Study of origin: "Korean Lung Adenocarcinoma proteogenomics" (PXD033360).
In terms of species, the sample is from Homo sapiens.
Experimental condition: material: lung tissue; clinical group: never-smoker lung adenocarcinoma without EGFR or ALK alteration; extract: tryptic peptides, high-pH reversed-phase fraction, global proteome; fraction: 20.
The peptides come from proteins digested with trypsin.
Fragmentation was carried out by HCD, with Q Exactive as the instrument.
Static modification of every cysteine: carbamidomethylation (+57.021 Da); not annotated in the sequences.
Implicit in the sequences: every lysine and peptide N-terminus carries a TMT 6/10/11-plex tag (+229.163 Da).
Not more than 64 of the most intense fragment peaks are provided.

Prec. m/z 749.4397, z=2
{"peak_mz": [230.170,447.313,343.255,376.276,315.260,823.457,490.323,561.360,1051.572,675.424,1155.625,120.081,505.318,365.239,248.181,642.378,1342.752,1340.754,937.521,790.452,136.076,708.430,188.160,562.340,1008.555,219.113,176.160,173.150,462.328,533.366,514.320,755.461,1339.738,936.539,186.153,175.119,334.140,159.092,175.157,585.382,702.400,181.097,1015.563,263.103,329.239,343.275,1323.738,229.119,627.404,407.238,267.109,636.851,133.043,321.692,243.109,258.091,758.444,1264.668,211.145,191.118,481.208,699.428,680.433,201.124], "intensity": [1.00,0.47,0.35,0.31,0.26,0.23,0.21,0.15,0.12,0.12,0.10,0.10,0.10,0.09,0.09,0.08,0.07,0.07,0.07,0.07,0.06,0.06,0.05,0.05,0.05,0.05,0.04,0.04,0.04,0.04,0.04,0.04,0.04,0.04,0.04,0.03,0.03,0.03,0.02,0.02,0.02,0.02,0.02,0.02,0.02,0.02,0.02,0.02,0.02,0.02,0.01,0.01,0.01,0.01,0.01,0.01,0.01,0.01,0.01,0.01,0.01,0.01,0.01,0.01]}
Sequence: IFAFDLDAK
Confidence in the match: high
Elemental formula: C66[13C]8H114N12[15N]2O18; Monoisotopic mass: 1496.8645 Da; Share of listed intensity explained: 77%; Cleavages seen: 8 of 8; Neutral mass: 1496.865 Da
Assignments:
120.081  Imm-F
191.118  internal FA-28
201.124  internal DL-28
219.113  internal FA
229.119  internal DL
230.170  cleaved tag
263.103  internal FD
315.260  a1
334.140  internal AFD
343.255  b1
376.276  y1
447.313  y2
462.328  a2
481.208  internal FAFD
490.323  b2
533.366  a3
561.360  b3
562.340  y3
675.424  y4
680.433  a4
708.430  b4
790.452  y5
823.457  b5
936.539  b6
937.521  y6
1008.555  y7
1051.572  b7
1155.625  y8